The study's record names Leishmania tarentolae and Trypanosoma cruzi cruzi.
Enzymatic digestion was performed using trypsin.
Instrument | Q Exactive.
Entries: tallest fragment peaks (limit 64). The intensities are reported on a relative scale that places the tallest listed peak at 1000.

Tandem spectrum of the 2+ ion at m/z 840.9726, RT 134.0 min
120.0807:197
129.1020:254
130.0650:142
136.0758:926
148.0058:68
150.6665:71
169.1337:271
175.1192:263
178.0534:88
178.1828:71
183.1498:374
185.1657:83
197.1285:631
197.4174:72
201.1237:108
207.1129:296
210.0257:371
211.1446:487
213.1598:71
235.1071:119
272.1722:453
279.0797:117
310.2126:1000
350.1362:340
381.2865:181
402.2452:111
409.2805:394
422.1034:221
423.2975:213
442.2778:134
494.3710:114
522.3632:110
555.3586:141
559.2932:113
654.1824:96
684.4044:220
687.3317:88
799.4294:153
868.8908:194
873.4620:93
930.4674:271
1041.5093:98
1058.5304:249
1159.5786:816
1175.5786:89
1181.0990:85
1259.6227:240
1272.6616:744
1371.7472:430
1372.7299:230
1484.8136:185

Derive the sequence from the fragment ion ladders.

A neutral mass of 1679.931 Da follows from the precursor at m/z 840.9726 with charge 2+.

Beginning at water plus a proton (19.018), read the y ions from the C-terminus:
y1 175.1192: +156.1014 = R
y2 272.1722: +97.0530 = P
y4 442.2778: +170.1056 = a gap that could be A + V, or G + L/I
y5 555.3586: +113.0808 = L/I
y6 684.4044: +129.0458 = E
y7 799.4294: +115.0250 = D
y8 930.4674: +131.0380 = M
y9 1058.5304: +128.0630 = Q
y10 1159.5786: +101.0482 = T
y11 1272.6616: +113.0830 = L/I
y13 1484.8136: +212.1520 = a gap that could be L/I + V
Last y -> MH+ (whole peptide): 196.12 = a gap that could be P + V

b series (read from the N-terminus; start 1.007, a proton):
b2 197.1285: +196.1212 = a gap that could be P + V
b3 310.2126: +113.0841 = L/I
b4 409.2805: +99.0679 = V
b5 522.3632: +113.0827 = L/I

From these steps alone: <196.1212>LVLTQMDEL<170.1056>PR. L is written for L/I.

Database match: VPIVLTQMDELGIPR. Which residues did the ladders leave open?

VP accounts for the 196.1212 gap (calc. 196.121).
GI accounts for the 170.1056 gap (calc. 170.106).
The peptide's calculated mass is 1679.928 Da.

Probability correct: 0.99
Peaks accounted for: 169.1337 is a2, 175.1192 is y1, 183.1498 is int. PI-CO, 185.1657 is int. IV-CO, 197.1285 is b2, 211.1446 is int. PI, 213.1598 is int. IV, 272.1722 is y2, 310.2126 is b3, 381.2865 is a4, 409.2805 is b4, 423.2975 is int. PIVL, 442.2778 is y4, 494.3710 is a5, 522.3632 is b5, 555.3586 is y5, 684.4044 is y6, 799.4294 is y7, 930.4674 is y8, 1041.5093 is y9-NH3, 1058.5304 is y9, 1159.5786 is y10, 1272.6616 is y11, 1484.8136 is y13